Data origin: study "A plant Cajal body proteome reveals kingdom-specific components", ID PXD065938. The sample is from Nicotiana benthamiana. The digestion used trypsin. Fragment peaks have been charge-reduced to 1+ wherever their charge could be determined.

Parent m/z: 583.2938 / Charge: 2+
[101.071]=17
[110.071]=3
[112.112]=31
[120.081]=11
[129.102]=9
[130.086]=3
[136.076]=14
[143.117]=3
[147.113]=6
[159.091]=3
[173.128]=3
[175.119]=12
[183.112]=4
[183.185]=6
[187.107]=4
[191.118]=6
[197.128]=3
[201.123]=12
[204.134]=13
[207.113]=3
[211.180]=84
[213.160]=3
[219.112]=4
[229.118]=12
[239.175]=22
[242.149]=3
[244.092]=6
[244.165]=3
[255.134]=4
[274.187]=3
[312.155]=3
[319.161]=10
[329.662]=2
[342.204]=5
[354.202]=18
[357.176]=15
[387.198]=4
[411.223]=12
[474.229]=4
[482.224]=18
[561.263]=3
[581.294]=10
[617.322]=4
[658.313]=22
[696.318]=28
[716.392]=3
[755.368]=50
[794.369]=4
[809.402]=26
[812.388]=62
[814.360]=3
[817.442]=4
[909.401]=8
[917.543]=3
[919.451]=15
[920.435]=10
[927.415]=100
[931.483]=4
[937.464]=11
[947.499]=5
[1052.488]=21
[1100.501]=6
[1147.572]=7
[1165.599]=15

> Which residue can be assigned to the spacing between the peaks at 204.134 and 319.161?
With a residue mass of 115.027, aspartate (D) matches the gap of 115.027.

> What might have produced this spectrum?
1. LDQLDVYDGK (confidence 90%)

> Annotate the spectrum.
imm Q at 101.071, y1-H2O at 129.102, y1-NH3 at 130.086, imm Y at 136.076, y1 at 147.113, y2-NH3 at 187.107, a2 at 201.123, y2 at 204.134, b2 at 229.118, y3 at 319.161, b3 at 357.176, y4 at 482.224, y5 at 581.294, y6 at 696.318, y7 at 809.402, y8-H2O at 919.451, y8-NH3 at 920.435, y8 at 937.464, y9 at 1052.488

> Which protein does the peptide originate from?
Protein RCC2 homolog (LOC104244930, A0A1U7YIU9, Nicotiana sylvestris), residues 406 to 415 (other genes whose proteins hold it: 2).

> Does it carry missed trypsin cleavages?
Missed cleavages: none.